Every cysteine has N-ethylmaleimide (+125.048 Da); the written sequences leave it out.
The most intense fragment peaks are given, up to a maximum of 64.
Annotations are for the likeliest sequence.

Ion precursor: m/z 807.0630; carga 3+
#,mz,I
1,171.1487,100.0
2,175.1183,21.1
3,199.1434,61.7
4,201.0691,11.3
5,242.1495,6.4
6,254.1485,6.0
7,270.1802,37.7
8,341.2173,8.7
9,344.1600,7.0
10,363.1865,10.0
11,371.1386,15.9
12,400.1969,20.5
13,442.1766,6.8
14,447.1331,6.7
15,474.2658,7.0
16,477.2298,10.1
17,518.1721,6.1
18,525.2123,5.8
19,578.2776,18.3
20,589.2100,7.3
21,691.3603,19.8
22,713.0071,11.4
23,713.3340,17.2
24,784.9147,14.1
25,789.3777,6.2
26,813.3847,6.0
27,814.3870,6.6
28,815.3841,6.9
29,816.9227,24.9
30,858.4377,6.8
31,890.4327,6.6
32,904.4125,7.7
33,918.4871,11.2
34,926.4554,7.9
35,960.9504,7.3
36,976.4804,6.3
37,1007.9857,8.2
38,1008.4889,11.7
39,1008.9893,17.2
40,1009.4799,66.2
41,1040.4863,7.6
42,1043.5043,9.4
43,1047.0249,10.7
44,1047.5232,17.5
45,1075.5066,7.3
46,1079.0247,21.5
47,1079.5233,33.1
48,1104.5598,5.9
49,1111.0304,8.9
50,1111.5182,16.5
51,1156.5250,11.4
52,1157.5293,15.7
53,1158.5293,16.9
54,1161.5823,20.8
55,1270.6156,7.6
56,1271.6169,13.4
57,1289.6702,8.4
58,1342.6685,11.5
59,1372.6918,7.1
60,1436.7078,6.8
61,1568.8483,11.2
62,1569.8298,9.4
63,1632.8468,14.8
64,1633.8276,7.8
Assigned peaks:
363.1865  y3
477.2298  y4
578.2776  y5
691.3603  y6
918.4871  y8
1104.5598  y9
1161.5823  y10
1289.6702  y11
1436.7078  y12
1632.8468  y14
816.9227  y14(2+)
890.4327  y15(2+)
1075.5066  y18(2+)
1111.0304  y19(2+)
199.1434  b2
270.1802  b3
341.2173  b4
1568.8483  y14-CH4SO
858.4377  y15-CH4SO(2+)
1043.5043  y18-CH4SO(2+)
1079.0247  y19-CH4SO(2+)
171.1487  a2
242.1495  int. VAA
344.1600  int. M[+15.9949]PV
371.1386  int. AAC
442.1766  int. AACA
447.1331  int. CAM[+15.9949]
518.1721  int. ACAM[+15.9949]
1079.5233  y19-CH4SO(2+) iso1
Rank 1: VVAACAM[+15.9949]PVM[+15.9949]KGWNILTNSEK (prob. 0.99)
Mods: oxidation on M7 and oxidation on M10
Calculated monoisotopic mass: 2418.1746 Da
Error: -3.1 ppm
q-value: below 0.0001
Neutral mass: 2418.167 Da
Residues whose order the peaks leave open: C5-A6, P8-V9, N14-I15, S19-K21

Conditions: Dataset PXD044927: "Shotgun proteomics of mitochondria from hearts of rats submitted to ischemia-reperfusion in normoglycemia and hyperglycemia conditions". Biological source: Rattus norvegicus. The proteins had been digested by trypsin. The data come from Q Exactive HF.